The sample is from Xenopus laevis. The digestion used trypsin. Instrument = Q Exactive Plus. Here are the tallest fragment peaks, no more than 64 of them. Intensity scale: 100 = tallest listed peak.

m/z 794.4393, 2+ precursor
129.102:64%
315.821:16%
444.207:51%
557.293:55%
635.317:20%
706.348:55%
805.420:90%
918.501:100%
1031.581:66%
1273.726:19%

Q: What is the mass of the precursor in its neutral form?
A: It comes to 1586.864 Da, via (m/z − 1.00728) × 2.

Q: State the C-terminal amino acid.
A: The residue is arginine (R).

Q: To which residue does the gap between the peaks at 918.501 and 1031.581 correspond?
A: The gap comes to 113.080. The residue that fits is leucine or isoleucine (L/I), residue mass 113.084.

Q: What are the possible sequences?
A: ADKELIIVATSASNR
Confidence: 99%
Runners-up: none found

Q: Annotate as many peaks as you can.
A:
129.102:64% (none)
315.821:16% (none)
444.207:51% (b4)
557.293:55% (b5)
635.317:20% (y6)
706.348:55% (y7)
805.420:90% (y8)
918.501:100% (y9)
1031.581:66% (y10)
1273.726:19% (y12)

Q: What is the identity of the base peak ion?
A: The signal at m/z 918.501 corresponds to y9, namely the last 9 residues (IVATSASNR), charge 1+.

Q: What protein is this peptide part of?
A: Carboxymuconolactone decarboxylase-like domain-containing protein (XB22169562.L, A0A974I3V2), residues 112 to 126.

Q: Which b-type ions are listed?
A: b4 and b5.

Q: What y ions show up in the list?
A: y6, y7, y8, y9, y10 and y12.